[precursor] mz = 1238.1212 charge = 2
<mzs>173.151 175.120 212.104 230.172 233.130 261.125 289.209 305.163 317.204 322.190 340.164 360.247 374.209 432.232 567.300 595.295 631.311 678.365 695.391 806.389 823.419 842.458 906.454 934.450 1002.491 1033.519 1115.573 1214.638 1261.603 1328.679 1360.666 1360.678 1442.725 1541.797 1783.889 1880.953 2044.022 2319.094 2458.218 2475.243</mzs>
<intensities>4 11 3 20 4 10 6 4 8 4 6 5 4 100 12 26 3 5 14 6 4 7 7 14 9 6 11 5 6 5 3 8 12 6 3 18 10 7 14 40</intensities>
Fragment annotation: 175.120 (y1) | 322.190 (y2) | 695.391 (y5) | 842.458 (y6) | 1002.491 (y7) | 1115.573 (y8) | 1214.638 (y9) | 1328.679 (y10) | 1442.725 (y11) | 1541.797 (y12) | 1783.889 (y14) | 1880.953 (y15) | 2044.022 (y16) | 317.204 (b1) | 432.232 (b2) | 595.295 (b3) | 806.389 (b5) | 934.450 (b6) | 1033.519 (b7) | 1261.603 (b9) | 1360.666 (b10) | 305.163 (y2-NH3) | 678.365 (y5-NH3) | 289.209 (a1) | 567.300 (a3) | 906.454 (a6) | 2475.243 (prec) | 212.104 (internal-PN) | 233.130 (internal-YP-CO) | 261.125 (internal-YP) | 340.164 (internal-PNQ) | 374.209 (internal-PYI) | 230.172 (whole tag)
Match: [+229.1629]-SDYPNQVNNVLC[+57.0215]FPYIFR (secure)
Mods: a TMT 6/10/11-plex tag on the N-terminus and carbamidomethylation on C12
Elemental formula: C111[13C]4H168N27[15N]O31S
Calculated monoisotopic mass: 2474.2256 Da
Error: +0.9 ppm
Matched intensity: 90%
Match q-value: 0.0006
Species: Cupriavidus necator
Order not fixed by the main ion series: P14-I16

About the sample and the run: Sample: Cupriavidus necator H16. Conditions of this sample: strain: H16; material: cells. The sample was digested using trypsin. Instrument | Q Exactive. Note that fragments of known charge are reported as if singly charged.